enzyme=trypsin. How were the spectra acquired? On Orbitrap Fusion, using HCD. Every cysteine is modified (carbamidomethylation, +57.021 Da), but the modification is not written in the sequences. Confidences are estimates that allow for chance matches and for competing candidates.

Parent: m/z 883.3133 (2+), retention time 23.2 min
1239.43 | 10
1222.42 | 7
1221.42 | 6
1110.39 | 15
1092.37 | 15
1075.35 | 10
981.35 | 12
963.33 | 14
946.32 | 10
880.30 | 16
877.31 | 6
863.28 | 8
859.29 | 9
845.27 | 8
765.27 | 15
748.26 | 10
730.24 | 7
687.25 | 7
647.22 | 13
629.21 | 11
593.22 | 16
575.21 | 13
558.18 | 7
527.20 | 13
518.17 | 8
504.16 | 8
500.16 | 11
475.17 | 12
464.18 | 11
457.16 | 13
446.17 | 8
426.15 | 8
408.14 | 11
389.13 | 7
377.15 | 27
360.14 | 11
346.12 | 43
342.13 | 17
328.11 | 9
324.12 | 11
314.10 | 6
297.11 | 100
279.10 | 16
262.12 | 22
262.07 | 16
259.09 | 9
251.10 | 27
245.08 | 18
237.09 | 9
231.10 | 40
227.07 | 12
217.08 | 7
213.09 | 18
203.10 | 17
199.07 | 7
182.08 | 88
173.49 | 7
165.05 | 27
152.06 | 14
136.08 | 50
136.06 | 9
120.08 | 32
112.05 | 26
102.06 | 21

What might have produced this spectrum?
FNDSEGDDTEETEDY (secure, 99%)

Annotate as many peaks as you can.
{"immonium E": 102.06, "immonium F": 120.08, "immonium Y": 136.08, "y1": 182.08, "internal-SE-H2O": 199.07, "internal-TE-CO": 203.10, "internal-TE-H2O": 213.09, "internal-SE": 217.08, "internal-ED-H2O": 227.07, "internal-TE": 231.10, "internal-ED": 245.08, "internal-EE": 259.09, "b2": 262.12, "y2-H2O": 279.10, "y2": 297.11, "internal-DTE-H2O": 328.11, "internal-TEE-H2O": 342.13, "internal-DTE": 346.12, "internal-TEE": 360.14, "b3": 377.15, "internal-DSEG": 389.13, "y3-H2O": 408.14, "y3": 426.15, "b4-H2O": 446.17, "b4": 464.18, "internal-DTEE": 475.17, "y4": 527.20, "b5-H2O": 575.21, "b5": 593.22, "b7": 765.27, "b8": 880.30, "b9-H2O": 963.33, "b9": 981.35, "b10-H2O": 1092.37, "b10": 1110.39, "b11-H2O": 1221.42, "b11-H2O 13C": 1222.42, "b11": 1239.43}

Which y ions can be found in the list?
y1, y2, y3 and y4.